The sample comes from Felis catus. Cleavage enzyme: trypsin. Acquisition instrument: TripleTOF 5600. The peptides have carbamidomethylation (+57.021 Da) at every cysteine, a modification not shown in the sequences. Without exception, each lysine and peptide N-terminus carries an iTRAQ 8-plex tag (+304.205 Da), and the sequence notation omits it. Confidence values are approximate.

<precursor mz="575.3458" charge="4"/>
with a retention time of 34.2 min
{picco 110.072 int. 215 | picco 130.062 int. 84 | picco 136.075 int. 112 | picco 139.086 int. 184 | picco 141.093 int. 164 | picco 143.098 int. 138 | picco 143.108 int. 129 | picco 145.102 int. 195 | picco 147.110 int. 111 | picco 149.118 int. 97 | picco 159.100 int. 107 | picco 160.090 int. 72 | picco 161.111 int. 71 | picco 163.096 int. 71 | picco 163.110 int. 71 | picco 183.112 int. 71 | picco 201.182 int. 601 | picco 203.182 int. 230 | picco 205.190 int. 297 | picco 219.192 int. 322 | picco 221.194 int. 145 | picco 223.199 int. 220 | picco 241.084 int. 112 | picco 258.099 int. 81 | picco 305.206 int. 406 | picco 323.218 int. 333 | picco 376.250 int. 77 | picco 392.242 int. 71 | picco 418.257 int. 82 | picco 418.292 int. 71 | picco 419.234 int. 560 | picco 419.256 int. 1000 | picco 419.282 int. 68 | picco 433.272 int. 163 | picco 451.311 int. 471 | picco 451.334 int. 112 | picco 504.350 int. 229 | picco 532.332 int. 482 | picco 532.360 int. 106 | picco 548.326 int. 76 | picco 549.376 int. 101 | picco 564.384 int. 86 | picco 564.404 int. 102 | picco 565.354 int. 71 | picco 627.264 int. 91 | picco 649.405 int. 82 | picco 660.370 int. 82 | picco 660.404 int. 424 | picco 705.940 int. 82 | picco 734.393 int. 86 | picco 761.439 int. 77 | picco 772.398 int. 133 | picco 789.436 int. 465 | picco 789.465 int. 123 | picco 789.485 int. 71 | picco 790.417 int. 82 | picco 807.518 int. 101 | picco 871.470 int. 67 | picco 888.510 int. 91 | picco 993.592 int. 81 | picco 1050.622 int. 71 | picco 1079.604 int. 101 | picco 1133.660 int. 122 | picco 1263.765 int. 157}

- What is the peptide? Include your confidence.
  NLQEVLGEDKLK
Reliability: confident

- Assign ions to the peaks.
  419.26 = b1, 433.27 = y6^3+, 451.31 = y1, 504.35 = a2, 532.33 = b2, 564.40 = y2, 649.41 = y6^2+, 660.40 = b3, 705.94 = y7^2+, 789.44 = b4, 871.47 = b5-NH3, 888.51 = b5

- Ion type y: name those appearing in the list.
  y1, y2, y6 and y7.

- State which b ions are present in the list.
  b1, b2, b3, b4 and b5.